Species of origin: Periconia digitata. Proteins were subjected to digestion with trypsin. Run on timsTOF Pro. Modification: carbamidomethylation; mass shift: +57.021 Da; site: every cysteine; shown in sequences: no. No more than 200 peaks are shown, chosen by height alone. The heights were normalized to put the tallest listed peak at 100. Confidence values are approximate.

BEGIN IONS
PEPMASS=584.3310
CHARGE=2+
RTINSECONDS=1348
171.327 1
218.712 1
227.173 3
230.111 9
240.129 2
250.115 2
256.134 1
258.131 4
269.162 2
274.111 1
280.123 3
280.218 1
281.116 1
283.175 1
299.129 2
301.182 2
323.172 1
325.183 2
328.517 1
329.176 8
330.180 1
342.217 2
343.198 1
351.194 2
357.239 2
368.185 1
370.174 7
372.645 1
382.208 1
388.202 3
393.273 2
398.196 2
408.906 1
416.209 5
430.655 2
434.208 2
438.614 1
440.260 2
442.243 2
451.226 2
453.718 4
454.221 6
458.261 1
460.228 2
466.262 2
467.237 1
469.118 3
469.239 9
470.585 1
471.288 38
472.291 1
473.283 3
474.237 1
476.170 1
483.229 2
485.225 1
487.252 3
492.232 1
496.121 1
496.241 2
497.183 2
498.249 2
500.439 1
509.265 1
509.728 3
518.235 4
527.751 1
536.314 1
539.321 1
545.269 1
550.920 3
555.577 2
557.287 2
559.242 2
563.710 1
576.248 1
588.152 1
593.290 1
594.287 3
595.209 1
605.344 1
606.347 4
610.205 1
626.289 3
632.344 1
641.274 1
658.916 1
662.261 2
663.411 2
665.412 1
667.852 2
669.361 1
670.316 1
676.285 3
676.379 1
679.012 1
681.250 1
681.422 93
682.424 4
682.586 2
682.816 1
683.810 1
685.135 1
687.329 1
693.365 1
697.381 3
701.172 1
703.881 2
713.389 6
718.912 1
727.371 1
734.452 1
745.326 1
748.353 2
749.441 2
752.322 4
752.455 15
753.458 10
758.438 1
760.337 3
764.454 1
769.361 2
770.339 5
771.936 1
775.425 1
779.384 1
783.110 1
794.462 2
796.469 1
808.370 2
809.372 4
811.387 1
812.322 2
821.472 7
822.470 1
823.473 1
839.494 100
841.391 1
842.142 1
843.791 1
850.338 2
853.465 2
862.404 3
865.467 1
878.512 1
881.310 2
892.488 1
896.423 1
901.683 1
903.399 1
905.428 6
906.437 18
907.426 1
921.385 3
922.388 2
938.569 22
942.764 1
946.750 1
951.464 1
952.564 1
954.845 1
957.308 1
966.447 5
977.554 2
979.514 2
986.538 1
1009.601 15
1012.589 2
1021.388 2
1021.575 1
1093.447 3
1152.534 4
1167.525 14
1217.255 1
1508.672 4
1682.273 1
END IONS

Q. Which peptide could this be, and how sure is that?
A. SAAVSAPLPINK
Confidence: 0.99
Other contenders: none found

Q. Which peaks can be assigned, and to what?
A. 230.111 -> b3; 301.182 -> a4; 325.183 -> internal PIN; 329.176 -> b4; 330.180 -> b4 M+1; 398.196 -> b5-H2O; 416.209 -> b5; 469.239 -> b6-H2O; 471.288 -> y4; 472.291 -> y4 M+1; 487.252 -> b6; 681.422 -> y6; 682.424 -> y6 M+1; 697.381 -> b8; 752.455 -> y7; 753.458 -> y7 M+1; 821.472 -> y8-H2O; 822.470 -> y8-H2O M+1; 823.473 -> y8-H2O M+2; 839.494 -> y8; 938.569 -> y9; 1009.601 -> y10; 1021.575 -> b11